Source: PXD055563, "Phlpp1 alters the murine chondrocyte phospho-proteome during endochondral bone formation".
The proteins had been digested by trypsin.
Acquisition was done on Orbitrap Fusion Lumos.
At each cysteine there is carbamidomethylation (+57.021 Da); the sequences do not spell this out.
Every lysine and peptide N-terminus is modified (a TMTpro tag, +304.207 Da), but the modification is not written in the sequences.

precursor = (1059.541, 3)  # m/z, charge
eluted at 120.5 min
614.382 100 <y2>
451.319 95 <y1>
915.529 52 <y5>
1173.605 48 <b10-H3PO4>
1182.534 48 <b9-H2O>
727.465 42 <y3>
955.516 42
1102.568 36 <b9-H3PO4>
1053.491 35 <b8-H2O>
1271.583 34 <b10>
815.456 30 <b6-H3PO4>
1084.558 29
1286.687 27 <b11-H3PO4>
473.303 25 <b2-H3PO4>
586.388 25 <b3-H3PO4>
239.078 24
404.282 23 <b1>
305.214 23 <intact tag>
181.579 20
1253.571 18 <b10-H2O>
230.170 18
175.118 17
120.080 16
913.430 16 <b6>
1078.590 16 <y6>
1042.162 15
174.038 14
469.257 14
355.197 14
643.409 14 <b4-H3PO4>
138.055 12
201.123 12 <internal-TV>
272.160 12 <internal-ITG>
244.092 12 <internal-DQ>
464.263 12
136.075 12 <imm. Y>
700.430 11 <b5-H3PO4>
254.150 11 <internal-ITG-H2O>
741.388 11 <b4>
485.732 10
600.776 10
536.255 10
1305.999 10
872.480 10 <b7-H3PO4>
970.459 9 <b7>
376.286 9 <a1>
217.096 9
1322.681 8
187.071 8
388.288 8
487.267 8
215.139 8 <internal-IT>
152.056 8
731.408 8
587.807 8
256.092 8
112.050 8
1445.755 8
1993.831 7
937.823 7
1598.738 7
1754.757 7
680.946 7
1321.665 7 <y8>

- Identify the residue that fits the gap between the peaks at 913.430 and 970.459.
  The observed gap, 57.029, agrees with the residue mass of glycine (G), 57.021.

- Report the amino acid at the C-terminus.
  Lysine, written K.

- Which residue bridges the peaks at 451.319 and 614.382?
  The gap comes to 163.063. The residue that fits is tyrosine (Y), residue mass 163.063.

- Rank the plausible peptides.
  VS(+79.97)LGGDGTEAITGLTVDQYGMLYK (confident)

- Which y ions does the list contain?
  y1, y2, y3, y5, y6 and y8.